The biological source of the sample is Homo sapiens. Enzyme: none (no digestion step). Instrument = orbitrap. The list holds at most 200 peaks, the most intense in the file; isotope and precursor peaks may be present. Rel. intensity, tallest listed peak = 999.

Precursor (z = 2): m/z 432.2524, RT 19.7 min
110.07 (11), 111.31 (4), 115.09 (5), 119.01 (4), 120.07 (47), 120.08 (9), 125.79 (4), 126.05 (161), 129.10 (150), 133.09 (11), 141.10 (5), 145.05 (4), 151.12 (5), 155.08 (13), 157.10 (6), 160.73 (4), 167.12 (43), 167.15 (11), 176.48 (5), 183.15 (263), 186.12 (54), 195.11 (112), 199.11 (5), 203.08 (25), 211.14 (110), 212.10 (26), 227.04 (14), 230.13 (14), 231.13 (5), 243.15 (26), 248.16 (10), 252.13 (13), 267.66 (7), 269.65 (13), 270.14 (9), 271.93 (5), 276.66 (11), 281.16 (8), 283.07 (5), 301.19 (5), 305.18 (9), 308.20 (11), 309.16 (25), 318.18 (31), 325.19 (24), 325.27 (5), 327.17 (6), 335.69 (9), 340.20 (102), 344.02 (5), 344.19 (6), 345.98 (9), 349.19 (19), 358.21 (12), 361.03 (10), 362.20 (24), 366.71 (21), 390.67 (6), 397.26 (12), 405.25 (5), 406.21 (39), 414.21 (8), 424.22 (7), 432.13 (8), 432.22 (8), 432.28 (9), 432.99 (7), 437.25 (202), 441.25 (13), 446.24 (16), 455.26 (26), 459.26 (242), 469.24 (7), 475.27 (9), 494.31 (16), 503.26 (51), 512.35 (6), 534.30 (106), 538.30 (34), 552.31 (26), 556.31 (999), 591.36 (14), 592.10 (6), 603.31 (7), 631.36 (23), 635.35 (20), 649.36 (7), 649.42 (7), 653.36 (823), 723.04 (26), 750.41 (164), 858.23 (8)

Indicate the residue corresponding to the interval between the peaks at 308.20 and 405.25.
Spacing 97.05 -> proline (P), residue mass 97.05.

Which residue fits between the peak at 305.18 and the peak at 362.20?
Difference 57.02, in line with glycine (G) (residue mass 57.02).

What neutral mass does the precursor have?
The m/z less the proton mass (1.00728), all multiplied by 2, is 862.490 Da.

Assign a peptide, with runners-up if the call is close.
LPPPPGGKT [0.95]

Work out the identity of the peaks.
y6 (556.31); y7 (653.36); a2 (183.15); y5 (459.26); internal-PPGGK (437.25); y8 (750.41); internal-PP (195.11); b2 (211.14); internal-PPPGGK (534.30); internal-PGGK (340.20); internal-GK (186.12); internal-PPPPGG (503.26); y1 (120.07); internal-PP-CO (167.12); internal-PPPGG (406.21); y6-H2O (538.30); y7-H2O 2+ (318.18); internal-PGG (212.10); internal-GGK (243.15); internal-PPGG (309.16); y4 (362.20); y8-H2O 2+ (366.71); y7-H2O (635.35); internal-PPPG (349.19); internal-PPPPG (446.24); y5 2+ (230.13); y5-H2O (441.25); internal-PPG (252.13); y6-H2O 2+ (269.65); internal-PG (155.08); b3 (308.20); y2 (248.16); y6-NH3 2+ (270.14); y3 (305.18); y4-H2O (344.19); b4 (405.25)

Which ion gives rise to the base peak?
At m/z 556.31: y6, corresponding to the last 6 residues (PPGGKT), charge 1+.

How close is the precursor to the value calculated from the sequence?
The calculated m/z is 432.2529, so the error is -1.2 ppm.

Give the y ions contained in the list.
y1, y2, y3, y4, y5, y6, y7 and y8.

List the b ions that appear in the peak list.
b2, b3 and b4.